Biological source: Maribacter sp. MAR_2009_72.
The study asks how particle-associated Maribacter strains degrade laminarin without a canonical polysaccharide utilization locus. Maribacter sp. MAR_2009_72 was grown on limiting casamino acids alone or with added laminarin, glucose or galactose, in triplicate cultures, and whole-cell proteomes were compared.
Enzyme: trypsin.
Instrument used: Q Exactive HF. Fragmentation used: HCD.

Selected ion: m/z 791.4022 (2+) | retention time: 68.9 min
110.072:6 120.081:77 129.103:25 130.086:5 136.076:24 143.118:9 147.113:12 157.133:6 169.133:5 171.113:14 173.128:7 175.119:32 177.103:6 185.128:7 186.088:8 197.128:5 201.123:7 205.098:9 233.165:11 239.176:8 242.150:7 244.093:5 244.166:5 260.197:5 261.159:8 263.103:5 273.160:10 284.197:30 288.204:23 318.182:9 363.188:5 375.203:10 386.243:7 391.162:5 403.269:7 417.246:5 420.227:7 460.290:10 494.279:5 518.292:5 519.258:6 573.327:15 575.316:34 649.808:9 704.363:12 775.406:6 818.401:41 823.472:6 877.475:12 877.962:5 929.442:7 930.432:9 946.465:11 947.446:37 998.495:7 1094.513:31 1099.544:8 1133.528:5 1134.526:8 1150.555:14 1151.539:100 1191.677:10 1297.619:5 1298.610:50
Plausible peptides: {"LGIFGFQ(+0.98)NEGTELR": "highly likely, 95%"}
Modified residues: deamidation on Q7
Precursor error: +4.0 ppm
Matched intensity: 65%
Cleavages seen: 12 of 13
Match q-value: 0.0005
Precursor neutral mass: 1580.790 Da
Residues the ladder does not order: L1-G2
Fragment matches: 175.12 y1, 288.20 y2, 417.25 y3, 518.29 y4, 575.32 y5, 704.36 y6, 818.40 y7, 947.45 y8, 1094.51 y9, 1151.54 y10, 1298.61 y11, 649.81 y11^2, 171.11 b2, 284.20 b3, 929.44 y8-H2O, 1133.53 y10-H2O, 143.12 a2, 177.10 int(FG-CO), 205.10 int(FG), 233.17 int(IF-CO), 244.09 int(Q(+0.98)N), 261.16 int(IF), 318.18 int(GIF), 375.20 int(GIFG), 391.16 int(FQ(+0.98)N), 120.08 immonium F